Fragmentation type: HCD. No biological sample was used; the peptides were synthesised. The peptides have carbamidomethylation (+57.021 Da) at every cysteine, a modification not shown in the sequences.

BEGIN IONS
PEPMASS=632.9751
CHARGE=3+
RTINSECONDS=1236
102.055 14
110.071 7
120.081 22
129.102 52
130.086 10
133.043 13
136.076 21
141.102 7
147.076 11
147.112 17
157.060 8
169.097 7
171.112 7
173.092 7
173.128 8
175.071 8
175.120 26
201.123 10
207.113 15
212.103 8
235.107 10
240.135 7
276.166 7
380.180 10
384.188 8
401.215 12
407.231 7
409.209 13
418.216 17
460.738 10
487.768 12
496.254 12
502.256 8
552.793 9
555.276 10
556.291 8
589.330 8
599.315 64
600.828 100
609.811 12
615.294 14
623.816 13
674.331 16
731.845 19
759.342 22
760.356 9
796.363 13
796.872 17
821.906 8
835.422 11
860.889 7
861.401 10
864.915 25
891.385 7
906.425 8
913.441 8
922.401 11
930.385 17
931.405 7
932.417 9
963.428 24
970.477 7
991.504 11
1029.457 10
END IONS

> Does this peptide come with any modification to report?
No, none to report.

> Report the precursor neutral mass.
1895.903 Da, which is the difference m/z − 1.00728 multiplied by 3.

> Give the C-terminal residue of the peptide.
R = arginine.

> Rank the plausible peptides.
APSHRASQVGFCPTPER (99%)

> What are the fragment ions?
102.055 -> imm E, 110.071 -> imm H, 120.081 -> imm F, 133.043 -> imm C(cam), 141.102 -> a2, 169.097 -> b2, 175.120 -> y1, 380.180 -> y6++, 384.188 -> y3-NH3, 401.215 -> y3, 409.209 -> b8-H2O++, 418.216 -> b8++, 496.254 -> b10++, 502.256 -> y4, 599.315 -> y5, 759.342 -> y6, 835.422 -> b8, 864.915 -> y15++, 906.425 -> y7, 913.441 -> y16++, 963.428 -> y8, 991.504 -> b10

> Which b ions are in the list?
b2, b8 and b10.

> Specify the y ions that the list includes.
y1, y3, y4, y5, y6, y7, y8, y15 and y16.